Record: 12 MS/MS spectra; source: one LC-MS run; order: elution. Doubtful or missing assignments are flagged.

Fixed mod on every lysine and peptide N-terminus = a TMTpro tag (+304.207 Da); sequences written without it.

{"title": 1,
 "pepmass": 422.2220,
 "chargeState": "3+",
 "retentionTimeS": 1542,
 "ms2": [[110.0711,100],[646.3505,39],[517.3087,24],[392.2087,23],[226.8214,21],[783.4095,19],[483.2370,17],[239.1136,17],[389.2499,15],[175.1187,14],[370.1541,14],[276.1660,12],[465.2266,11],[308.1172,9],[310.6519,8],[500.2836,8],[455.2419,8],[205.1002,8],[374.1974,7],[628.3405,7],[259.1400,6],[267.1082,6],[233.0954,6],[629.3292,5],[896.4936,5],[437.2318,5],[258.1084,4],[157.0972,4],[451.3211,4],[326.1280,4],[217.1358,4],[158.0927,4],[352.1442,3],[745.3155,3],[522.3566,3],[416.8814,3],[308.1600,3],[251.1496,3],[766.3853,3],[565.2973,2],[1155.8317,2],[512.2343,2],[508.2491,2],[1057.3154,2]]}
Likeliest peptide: no reliable match
Observed mass: 1263.644 Da

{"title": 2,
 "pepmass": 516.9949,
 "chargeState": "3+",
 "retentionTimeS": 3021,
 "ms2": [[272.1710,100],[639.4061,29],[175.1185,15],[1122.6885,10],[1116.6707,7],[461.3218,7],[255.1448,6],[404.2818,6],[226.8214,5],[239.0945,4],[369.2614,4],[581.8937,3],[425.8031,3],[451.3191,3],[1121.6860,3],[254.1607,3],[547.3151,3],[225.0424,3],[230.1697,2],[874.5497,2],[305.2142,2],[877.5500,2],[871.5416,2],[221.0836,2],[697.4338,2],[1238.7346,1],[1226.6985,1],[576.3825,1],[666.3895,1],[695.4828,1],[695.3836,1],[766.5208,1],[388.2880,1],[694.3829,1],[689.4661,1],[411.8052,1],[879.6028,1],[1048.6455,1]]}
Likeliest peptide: KIALQDPR (very likely)
Modifications: only the fixed ones | Matched intensity: 71% | Observed mass: 1547.963 Da
Annotation: y1 (175.12), y2 (272.17), b1 2+ (369.26), b2 2+ (425.80), b3 2+ (461.32), b5 2+ (581.89), b6 2+ (639.41), y2-H2O (254.16), y2-NH3 (255.14), cleaved tag (305.21)

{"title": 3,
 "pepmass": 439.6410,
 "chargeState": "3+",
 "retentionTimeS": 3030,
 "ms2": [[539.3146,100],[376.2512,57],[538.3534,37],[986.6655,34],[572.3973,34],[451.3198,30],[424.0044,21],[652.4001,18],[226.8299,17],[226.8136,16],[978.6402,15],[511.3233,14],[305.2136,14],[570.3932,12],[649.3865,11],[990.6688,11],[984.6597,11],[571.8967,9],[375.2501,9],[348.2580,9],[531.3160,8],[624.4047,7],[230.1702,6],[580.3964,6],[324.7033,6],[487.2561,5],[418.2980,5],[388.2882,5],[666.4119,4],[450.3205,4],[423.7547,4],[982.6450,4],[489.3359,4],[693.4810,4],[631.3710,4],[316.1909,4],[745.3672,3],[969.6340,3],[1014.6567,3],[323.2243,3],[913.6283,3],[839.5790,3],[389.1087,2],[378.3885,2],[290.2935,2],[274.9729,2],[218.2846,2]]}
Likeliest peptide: no reliable match
Observed mass: 1315.901 Da

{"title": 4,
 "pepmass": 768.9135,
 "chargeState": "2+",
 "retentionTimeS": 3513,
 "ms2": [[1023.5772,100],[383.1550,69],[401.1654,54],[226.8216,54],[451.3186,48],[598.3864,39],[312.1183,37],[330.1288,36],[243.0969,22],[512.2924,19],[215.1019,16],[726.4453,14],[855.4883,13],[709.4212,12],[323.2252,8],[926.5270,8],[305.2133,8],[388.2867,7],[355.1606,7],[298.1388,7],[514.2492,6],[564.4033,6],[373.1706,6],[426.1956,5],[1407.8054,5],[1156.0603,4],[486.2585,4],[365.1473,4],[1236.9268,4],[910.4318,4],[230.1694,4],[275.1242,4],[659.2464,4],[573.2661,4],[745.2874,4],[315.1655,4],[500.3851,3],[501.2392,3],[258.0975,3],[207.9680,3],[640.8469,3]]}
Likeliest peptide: no reliable match
Observed mass: 1535.812 Da

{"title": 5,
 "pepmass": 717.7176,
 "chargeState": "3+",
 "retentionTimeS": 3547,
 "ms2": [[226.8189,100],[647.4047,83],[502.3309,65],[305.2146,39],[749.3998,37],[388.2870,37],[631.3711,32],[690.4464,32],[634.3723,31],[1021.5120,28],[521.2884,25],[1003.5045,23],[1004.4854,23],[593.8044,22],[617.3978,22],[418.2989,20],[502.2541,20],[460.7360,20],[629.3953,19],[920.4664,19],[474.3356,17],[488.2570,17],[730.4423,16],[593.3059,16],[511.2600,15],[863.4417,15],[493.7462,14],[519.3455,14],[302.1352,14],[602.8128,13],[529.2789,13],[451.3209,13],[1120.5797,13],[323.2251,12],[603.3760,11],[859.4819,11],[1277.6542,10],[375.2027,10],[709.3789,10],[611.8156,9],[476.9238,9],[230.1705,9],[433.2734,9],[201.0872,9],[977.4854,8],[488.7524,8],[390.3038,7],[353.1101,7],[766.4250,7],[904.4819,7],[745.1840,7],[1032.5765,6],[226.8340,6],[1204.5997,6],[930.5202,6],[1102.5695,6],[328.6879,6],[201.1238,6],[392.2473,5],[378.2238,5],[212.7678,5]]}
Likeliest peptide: unidentified
Observed mass: 2150.131 Da

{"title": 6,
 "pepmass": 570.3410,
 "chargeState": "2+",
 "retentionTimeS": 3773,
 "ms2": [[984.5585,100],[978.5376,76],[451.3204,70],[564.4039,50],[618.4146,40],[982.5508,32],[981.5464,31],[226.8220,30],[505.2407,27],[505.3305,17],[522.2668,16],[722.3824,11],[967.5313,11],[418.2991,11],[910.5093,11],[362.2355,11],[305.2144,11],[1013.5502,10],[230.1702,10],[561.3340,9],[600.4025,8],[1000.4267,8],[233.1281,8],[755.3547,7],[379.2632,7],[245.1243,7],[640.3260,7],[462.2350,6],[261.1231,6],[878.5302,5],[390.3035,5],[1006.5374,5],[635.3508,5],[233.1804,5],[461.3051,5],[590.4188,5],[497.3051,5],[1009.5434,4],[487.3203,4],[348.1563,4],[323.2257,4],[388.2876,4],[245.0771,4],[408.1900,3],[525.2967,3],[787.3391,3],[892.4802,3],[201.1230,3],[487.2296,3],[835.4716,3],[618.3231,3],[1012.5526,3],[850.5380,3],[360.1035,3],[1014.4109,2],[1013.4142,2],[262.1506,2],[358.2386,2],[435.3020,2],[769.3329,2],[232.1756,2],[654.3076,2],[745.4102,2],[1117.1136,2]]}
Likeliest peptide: LSLPYSR (toss-up)
Observed mass: 1138.667 Da
Annotation: y2 (262.15), y4 (522.27), y5 (635.35), y6 (722.38), b1 (418.30), b2 (505.33), b3 (618.41), b5 (878.53), y2-NH3 (245.12), y3-NH3 (408.19), y4-NH3 (505.24), y5-NH3 (618.32), b2-H2O (487.32), b3-H2O (600.40), a1 (390.30), a3 (590.42), a5 (850.54), precursor-H2O 2+ (561.33), int. PYS (348.16), cleaved tag (305.21)

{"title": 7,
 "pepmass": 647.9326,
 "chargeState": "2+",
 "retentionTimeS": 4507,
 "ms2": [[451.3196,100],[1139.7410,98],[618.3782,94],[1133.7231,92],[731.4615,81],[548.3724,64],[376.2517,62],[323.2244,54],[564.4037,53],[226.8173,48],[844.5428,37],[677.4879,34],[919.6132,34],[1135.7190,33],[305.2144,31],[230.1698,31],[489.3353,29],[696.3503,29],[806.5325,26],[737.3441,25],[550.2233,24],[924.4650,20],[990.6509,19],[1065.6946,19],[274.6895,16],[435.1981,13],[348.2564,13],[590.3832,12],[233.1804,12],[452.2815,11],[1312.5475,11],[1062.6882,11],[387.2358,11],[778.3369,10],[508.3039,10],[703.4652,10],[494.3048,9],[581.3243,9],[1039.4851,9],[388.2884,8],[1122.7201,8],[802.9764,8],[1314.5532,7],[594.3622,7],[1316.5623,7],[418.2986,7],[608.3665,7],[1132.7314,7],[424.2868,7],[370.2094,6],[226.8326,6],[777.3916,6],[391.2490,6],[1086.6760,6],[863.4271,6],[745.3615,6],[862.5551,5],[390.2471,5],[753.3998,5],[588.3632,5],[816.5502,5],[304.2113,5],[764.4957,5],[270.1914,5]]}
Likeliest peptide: no confident match
Observed mass: 1293.851 Da

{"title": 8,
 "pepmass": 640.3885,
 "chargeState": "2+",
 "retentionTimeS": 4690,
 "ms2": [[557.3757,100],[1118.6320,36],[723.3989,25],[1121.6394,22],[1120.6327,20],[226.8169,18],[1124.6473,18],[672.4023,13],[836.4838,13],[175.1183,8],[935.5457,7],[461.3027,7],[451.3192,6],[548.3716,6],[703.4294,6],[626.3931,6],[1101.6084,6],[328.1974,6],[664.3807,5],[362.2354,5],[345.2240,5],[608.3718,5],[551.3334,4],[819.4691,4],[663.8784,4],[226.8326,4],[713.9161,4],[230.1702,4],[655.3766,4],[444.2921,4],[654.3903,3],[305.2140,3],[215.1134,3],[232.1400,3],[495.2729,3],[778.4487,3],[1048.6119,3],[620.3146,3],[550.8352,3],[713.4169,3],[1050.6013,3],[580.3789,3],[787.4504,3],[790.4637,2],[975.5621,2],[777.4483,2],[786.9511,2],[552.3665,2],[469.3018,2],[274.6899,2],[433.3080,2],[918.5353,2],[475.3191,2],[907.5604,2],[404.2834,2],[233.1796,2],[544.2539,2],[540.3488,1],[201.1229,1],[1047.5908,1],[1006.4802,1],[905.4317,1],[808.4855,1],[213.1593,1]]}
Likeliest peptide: unidentified
Observed mass: 1278.762 Da

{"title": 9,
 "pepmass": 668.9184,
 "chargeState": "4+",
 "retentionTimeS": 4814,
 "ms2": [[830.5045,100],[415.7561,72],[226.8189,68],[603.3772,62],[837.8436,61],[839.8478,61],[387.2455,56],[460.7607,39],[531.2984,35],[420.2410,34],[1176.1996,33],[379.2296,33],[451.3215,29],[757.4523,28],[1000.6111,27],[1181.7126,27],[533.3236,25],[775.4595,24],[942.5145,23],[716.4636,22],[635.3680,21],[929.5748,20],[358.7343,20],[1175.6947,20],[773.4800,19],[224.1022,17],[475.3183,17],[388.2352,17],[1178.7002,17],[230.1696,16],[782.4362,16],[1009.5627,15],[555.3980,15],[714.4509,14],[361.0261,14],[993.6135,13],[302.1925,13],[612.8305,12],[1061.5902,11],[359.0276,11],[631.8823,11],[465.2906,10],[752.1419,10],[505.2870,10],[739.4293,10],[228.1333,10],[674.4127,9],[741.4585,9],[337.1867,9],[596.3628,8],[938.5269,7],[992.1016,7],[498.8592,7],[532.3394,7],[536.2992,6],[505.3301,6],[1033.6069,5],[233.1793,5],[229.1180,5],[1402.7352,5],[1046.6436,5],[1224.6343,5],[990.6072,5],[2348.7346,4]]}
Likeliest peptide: DIPKEAWDIIKK (very likely)
Modifications: only the fixed ones | Matched intensity: 11% | Observed mass: 2671.644 Da
Annotation: y1 (451.32), y3 2+ (498.86), y4 2+ (555.40), b1 (420.24), b2 (533.32), b5 2+ (596.36), b6 2+ (631.88), b8 2+ (782.44), a2 (505.33)

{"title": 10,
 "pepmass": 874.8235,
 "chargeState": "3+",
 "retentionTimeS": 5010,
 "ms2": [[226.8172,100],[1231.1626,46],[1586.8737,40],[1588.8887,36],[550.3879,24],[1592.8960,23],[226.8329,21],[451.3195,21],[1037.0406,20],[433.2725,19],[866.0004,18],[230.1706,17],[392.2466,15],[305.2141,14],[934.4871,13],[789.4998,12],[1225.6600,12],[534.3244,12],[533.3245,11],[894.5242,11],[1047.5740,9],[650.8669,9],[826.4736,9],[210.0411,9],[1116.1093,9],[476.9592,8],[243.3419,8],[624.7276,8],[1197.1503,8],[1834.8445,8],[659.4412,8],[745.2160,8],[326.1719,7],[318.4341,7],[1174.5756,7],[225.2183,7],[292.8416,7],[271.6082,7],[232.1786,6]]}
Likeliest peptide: SWQEVLPRPFLNGEDVK (very likely)
Modifications: only the fixed ones | Matched intensity: 25% | Observed mass: 2621.449 Da
Annotation: y1 (451.32), y2 (550.39), y8 (1225.66), y13 2+ (894.52), y16 2+ (1116.11), b1 (392.25), b5 (934.49), b6 (1047.57), b8 2+ (650.87), b15 2+ (1037.04), cleaved tag (305.21)

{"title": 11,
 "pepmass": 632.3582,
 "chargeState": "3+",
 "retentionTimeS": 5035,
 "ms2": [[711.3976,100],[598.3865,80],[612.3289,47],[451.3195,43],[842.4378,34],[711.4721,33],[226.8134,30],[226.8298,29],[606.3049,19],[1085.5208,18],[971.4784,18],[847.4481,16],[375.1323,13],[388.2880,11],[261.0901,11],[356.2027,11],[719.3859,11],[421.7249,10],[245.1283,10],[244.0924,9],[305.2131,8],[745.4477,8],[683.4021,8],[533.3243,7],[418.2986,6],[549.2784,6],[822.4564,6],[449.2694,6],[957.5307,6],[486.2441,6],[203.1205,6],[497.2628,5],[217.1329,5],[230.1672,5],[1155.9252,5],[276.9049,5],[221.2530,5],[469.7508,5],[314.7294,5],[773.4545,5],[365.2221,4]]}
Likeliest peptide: unknown
Observed mass: 1894.053 Da

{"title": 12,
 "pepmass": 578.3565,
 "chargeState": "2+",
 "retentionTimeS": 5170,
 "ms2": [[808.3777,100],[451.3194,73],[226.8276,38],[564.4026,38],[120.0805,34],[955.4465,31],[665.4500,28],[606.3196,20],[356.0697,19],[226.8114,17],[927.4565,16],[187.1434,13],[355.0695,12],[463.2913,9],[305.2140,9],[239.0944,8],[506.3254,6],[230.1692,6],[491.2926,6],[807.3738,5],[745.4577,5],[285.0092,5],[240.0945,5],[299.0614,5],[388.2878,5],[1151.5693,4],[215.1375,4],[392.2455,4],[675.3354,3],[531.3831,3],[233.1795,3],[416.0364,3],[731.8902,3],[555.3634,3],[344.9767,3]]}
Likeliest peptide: not identified
Observed mass: 1154.698 Da

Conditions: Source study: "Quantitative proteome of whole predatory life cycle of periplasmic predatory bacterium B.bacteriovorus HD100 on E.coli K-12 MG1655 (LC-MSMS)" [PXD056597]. Material from Bdellovibrio bacteriovorus HD100 was analysed. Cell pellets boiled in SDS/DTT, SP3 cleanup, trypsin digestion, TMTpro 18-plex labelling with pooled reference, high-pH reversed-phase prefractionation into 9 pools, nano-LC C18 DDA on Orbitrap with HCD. Sample details: strain: HD100 and K-12 MG1655; material: cell pellet; genotype: wild type; medium: Ca/HEPES buffer. Peptides were generated by digestion with trypsin. MS/MS acquired on Orbitrap Fusion Lumos.